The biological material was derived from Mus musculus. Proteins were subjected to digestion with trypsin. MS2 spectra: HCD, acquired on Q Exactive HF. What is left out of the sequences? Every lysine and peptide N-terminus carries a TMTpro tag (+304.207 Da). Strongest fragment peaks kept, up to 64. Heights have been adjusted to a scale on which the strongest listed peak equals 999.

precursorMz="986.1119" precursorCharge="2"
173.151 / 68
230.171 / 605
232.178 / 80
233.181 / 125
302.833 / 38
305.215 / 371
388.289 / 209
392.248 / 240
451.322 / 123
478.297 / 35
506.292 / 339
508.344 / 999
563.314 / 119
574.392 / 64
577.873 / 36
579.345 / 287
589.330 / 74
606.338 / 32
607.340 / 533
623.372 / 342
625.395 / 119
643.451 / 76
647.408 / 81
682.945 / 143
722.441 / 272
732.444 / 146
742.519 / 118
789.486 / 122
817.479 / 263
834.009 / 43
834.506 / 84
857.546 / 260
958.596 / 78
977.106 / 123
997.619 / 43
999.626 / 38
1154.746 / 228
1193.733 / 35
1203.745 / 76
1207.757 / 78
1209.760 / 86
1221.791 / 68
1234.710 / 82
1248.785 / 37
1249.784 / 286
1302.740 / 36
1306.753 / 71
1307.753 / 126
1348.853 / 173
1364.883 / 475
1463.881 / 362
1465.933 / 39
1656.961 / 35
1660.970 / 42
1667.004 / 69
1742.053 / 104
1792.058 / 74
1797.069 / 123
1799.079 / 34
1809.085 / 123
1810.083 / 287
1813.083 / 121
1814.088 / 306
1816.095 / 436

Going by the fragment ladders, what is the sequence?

Neutral mass 1970.209 Da (precursor m/z 986.1119, 2+).

Series: y; read from: C-terminus; start: water plus a proton (19.018):
y1 451.322: +432.304 = K(+304.21)
y2 508.344: +57.022 = G
y3 623.372: +115.028 = D
y4 722.441: +99.069 = V
y5 1154.746: +432.305 = K(+304.21)
y7 1364.883: +210.137 = a gap, perhaps L/I + P
y8 1465.933: +101.050 = T
The whole peptide (MH+) lies 505.28 above the last y ion, matching a gap, perhaps N + S, after taking off the terminal +304.21

b ions in order from the N-terminus, measured from a proton (1.007):
b1 392.248: +391.241 = S with the terminal +304.21
b2 506.292: +114.044 = N
b3 607.340: +101.048 = T
b5 817.479: +210.139 = a gap, perhaps L/I + P
b6 1249.784: +432.305 = K(+304.21)
b7 1348.853: +99.069 = V
b8 1463.881: +115.028 = D
From the last b ion to the whole peptide (MH+ - H2O): 489.32 = a gap, perhaps G + K(+304.21)

From these steps alone: SNT[210.139 Da]KVDGK.

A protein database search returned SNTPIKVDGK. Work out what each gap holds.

The gap of 210.139 is PI, calculated 210.137.
Its calculated mass is 1970.198 Da, and the precursor gives 1970.209.

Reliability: 99%
Fragment matches: y1 (451.322), y2 (508.344), y3 (623.372), y4 (722.441), y5 (1154.746), y5(2+) (577.873), y7 (1364.883), y7(2+) (682.945), y8 (1465.933), b1 (392.248), b2 (506.292), b3 (607.340), b5 (817.479), b6 (1249.784), b6(2+) (625.395), b7 (1348.853), b8 (1463.881), b8(2+) (732.444), b3-H2O (589.330), a2 (478.297), a3 (579.345), a5 (789.486), a6 (1221.791), prec-H2O(2+) (977.106), internal PIK (643.451), internal KVD (647.408), internal PIKV (742.519), internal PIKVD (857.546), whole tag (305.215)